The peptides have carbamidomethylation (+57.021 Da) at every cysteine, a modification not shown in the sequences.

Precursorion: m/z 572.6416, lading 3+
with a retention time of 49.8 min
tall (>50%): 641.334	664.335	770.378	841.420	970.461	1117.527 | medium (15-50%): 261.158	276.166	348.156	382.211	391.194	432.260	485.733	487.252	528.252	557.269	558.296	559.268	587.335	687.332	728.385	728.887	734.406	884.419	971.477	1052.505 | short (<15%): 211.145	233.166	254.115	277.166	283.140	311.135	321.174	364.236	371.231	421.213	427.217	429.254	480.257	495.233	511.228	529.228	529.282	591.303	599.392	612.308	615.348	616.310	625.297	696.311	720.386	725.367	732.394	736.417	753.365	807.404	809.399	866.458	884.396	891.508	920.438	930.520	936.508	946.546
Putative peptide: no confident match

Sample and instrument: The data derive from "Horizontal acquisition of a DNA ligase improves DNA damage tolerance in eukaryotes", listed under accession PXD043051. Organism(s): Adineta vaga. Conditions of this sample: material: whole animal soluble protein extract. Digestion: trypsin. Instrument of acquisition: timsTOF Pro.